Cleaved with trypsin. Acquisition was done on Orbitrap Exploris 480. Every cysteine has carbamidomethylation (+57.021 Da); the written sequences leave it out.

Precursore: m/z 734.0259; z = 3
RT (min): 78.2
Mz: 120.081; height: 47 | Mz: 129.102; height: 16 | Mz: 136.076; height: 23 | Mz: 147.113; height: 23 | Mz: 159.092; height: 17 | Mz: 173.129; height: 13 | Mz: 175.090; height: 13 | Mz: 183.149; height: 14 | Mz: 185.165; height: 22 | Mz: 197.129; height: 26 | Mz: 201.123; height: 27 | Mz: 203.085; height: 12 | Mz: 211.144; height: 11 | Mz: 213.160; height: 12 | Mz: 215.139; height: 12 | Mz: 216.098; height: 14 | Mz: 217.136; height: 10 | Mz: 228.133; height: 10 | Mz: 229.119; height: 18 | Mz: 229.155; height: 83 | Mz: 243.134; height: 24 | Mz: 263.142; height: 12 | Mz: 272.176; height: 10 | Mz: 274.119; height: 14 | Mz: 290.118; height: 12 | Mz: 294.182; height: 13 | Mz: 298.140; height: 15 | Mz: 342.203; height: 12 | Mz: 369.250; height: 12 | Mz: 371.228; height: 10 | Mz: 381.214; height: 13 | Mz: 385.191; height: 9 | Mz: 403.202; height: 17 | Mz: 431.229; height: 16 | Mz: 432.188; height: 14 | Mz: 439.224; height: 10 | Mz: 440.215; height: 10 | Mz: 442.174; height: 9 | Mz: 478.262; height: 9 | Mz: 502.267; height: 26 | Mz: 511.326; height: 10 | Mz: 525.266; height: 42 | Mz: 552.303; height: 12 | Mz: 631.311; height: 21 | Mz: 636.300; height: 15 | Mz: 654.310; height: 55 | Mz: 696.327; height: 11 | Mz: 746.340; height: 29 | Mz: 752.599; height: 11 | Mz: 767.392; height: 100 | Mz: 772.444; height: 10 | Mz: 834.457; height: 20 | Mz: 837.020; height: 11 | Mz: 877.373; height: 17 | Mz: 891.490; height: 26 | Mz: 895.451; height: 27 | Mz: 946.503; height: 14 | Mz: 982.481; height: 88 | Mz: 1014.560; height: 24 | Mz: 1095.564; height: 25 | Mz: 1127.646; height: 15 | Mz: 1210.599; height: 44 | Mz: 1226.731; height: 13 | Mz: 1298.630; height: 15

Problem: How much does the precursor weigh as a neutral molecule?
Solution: Computed: 2199.056 Da. Method: (m/z − 1.00728) × 3.

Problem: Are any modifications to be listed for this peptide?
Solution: No, nothing to report.

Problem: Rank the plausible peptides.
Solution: MASLVEDMLDLSQLESGSFK - 90%

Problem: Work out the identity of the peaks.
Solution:
| m/z | ion |
|---|---|
| 147.113 | y1 +K |
| 294.182 | y2 +F |
| 381.214 | y3 +S |
| 525.266 | y5 +SG |
| 654.310 | y6 +E |
| 767.392 | y7 +L |
| 895.451 | y8 +Q |
| 982.481 | y9 +S |
| 1095.564 | y10 +L |
| 1210.599 | y11 +D |
| 203.085 | b2 +MA |
| 290.118 | b3 +S |
| 403.202 | b4 +L |
| 502.267 | b5 +V |
| 631.311 | b6 +E |
| 746.340 | b7 +D |
| 877.373 | b8 +M |
| 129.102 | y1-H2O |
| 636.300 | y6-H2O |
| 439.224 | y8-H2O^2 |
| 385.191 | b4-H2O |
| 175.090 | a2 |
| 173.129 | internal SL-CO |
| 185.165 | internal LV-CO |
| 201.123 | internal SL |
| 213.160 | internal LV |
| 215.139 | internal LE-CO |
| 216.098 | internal SQ |
| 229.119 | internal VE |
| 243.134 | internal LE |
| 342.203 | internal LVE |
| 371.228 | internal ASLV |
| 120.081 | imm(F) |

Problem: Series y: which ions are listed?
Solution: y1, y2, y3, y5, y6, y7, y8, y9, y10 and y11.

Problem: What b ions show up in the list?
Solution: b2, b3, b4, b5, b6, b7 and b8.

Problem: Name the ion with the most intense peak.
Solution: Ion y7 is the peak at m/z 767.392: the last 7 residues (LESGSFK), charge 1+.

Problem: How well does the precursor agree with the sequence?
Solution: Referenced to the computed m/z of 734.0219, the error is +5.4 ppm.